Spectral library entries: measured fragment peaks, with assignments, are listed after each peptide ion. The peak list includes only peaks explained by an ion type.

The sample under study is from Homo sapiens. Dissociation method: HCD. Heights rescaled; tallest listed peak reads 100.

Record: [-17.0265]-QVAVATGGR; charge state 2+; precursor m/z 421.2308
143.118 20 int. VA-CO
158.093 5 y1-NH3
171.113 5 int. VA
173.093 2 int. AT
175.119 10 y1
183.113 7 a2
211.107 3 b2
215.114 2 y2-NH3
232.141 1 y2
254.150 5 a3
272.136 5 y3-NH3
282.145 14 b3
289.162 14 y3
353.219 17 a4
373.184 2 y4-NH3
381.214 9 b4
390.210 31 y4
443.237 14 y5-H2O
444.224 5 y5-NH3
461.247 100 y5
542.305 2 y6-H2O
560.317 8 y6
631.352 3 y7
Certainty: confident, 99%

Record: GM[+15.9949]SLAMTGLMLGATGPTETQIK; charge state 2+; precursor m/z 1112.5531
147.113 4 y1
205.064 5 b2
260.196 4 y2
274.086 9 b3-H2O
292.096 9 b3
458.208 13 b5-H2O
489.303 20 y4
543.255 11 b6-CH4SO
589.247 10 b6-H2O
607.256 5 b6
747.322 5 b8-H2O
765.325 5 b8
816.445 22 y7
860.400 20 b9-H2O
873.470 55 y8
878.409 10 b9
974.515 37 y9
1009.455 10 b10
1102.573 100 y11
1198.637 4 y12-NH3
1215.655 38 y12
1216.656 50 y12 isotope
1346.694 38 y13
1347.694 44 y13 isotope
1459.789 9 y14
1460.781 13 y14 isotope
1516.810 27 y15
1617.846 16 y16
Certainty: probable, 95%

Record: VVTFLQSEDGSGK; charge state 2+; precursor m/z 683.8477
120.081 17 imm(F)
129.103 13 y1-H2O
130.087 6 y1-NH3
147.113 9 y1
171.150 100 a2
183.113 4 int. VT-H2O
186.124 5 y2-H2O
199.145 58 b2
201.124 10 int. VT
204.135 17 y2
221.129 58 int. TF-CO
231.114 5 int. TF-H2O
242.150 10 int. LQ
249.124 40 int. TF
282.182 33 b3-H2O
291.166 7 y3
300.192 20 b3
330.180 17 y4-H2O
344.198 6 int. TFL-H2O
348.189 47 y4
362.208 16 int. TFL
429.251 12 b4-H2O
461.276 10 int. VTFL
463.216 22 y5
574.246 6 y6-H2O
592.258 11 y6
661.278 7 y7-H2O
679.290 68 y7
789.338 16 y8-H2O
790.325 41 y8-NH3
807.349 22 y8
902.426 4 y9-H2O
920.434 54 y9
1067.503 15 y10
1168.551 25 y11
Certainty: confident, 99%

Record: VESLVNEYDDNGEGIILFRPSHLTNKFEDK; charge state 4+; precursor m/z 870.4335
120.081 50 imm(F)
129.102 34 y1-H2O
136.075 45 imm(Y)
147.112 10 y1
201.123 70 a2
226.082 11 int. NE-H2O
229.118 68 b2
233.164 44 int. LF-CO
244.092 27 int. NE
261.158 10 int. LF
262.139 13 y2
298.139 40 b3-H2O
316.150 39 b3
401.237 10 a4
411.222 39 b4-H2O
429.234 37 b4
615.671 11 y15+++
809.906 27 y13++
866.466 73 y14++
903.444 33 y23+++
923.005 73 y15++
923.503 100 y15++ isotope
984.474 33 y25+++
1008.052 69 y17++
1017.507 11 y26+++
1092.580 12 y19-NH3++
1101.085 29 y19++
1215.624 10 y21++
1273.137 26 y22++
1273.635 47 y22++ isotope
1354.657 33 y23++
1419.172 13 y24++
Certainty: confident, 99%

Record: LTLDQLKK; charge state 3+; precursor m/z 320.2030
129.103 31 y1-H2O
130.087 17 y1-NH3
147.113 22 y1
187.145 100 a2
197.129 12 b2-H2O
201.124 6 int. LD-CO
215.139 21 b2
229.119 4 int. LD
242.186 7 int. LK
244.093 22 int. DQ
257.200 2 y2-H2O
275.208 17 y2
316.194 2 y5++
330.169 2 int. TLD
357.177 13 int. LDQ
372.736 22 y6++
388.294 10 y3
414.252 3 y7-H2O++
423.259 18 y7++
458.225 2 int. TLDQ
498.343 9 y4-H2O
499.327 8 y4-NH3
516.351 12 y4
613.366 3 y5-H2O
614.353 2 y5-NH3
631.379 66 y5
744.463 3 y6
Certainty: confident, 99%